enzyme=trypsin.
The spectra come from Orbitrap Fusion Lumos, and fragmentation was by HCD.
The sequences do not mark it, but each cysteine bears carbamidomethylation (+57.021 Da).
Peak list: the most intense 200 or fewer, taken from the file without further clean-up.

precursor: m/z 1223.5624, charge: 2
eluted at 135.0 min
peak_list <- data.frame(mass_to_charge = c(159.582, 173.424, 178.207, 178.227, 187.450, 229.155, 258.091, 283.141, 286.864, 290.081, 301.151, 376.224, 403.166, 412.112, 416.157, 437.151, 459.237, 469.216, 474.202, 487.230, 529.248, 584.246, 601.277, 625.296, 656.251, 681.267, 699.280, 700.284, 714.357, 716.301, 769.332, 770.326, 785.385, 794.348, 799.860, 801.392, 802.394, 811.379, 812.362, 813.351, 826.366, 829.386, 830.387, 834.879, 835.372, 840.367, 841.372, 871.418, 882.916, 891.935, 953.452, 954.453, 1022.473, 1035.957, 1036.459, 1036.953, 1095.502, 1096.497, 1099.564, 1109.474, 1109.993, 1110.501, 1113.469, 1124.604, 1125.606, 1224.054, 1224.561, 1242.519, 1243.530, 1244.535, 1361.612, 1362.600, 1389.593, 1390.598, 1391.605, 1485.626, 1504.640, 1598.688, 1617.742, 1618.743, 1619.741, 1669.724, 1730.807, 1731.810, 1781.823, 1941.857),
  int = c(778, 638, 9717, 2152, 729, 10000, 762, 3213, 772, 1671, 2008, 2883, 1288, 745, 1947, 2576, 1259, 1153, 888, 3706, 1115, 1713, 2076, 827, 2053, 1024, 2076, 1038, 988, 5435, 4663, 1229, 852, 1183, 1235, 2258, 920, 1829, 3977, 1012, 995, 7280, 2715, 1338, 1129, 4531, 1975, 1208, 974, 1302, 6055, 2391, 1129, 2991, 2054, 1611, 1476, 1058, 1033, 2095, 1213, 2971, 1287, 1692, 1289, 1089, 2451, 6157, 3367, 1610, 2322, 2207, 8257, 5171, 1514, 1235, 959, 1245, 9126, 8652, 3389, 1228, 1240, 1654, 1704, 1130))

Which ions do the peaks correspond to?
y2+ at 229.155, y3+ at 376.224, y9+ at 1099.564, y14+ at 1617.742, b3+ at 301.151, b4+ at 487.230, b5+ at 601.277, b6+ at 716.301, b7+ at 829.386, b15++ at 834.879, b16+ at 1781.823, b17+ at 1941.857, b18++ at 1035.957, b3-H2O+ at 283.141, b4-H2O+ at 469.216, b5-NH3+ at 584.246, b6-NH3+ at 699.280, b7-H2O+ at 811.379, b7-NH3+ at 812.362, b11-H2O+ at 1242.519, b15-NH3++ at 826.366, a4+ at 459.237, a7+ at 801.392, PC internal at 258.091, CE internal at 290.081, LCE internal at 403.166, WND internal at 416.157, CEF internal at 437.151, ALCE internal at 474.202, PCSSSH internal at 656.251, b6-NH3+ 13C at 700.284, a7+ 13C at 802.394, b7+ 13C at 830.387, b18++ 13C at 1036.459, b18++ 13C2 at 1036.953, b11-H2O+ 13C at 1243.530, b11-H2O+ 13C2 at 1244.535, y14+ 13C at 1618.743, y14+ 13C2 at 1619.741

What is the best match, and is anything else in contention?
N(deam)GKWNDIPCSSSHLALCEFPI (prob. 98%)

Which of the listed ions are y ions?
y2, y3, y9 and y14.

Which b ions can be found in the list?
b3, b4, b5, b6, b7, b15, b16, b17 and b18.

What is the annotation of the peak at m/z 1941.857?
The ion at m/z 1941.857 is b17+, corresponding to the first 17 residues (NGKWNDIPCSSSHLALC), charge 1+.

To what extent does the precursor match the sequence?
Computed m/z 1223.5619, giving +0.4 ppm error.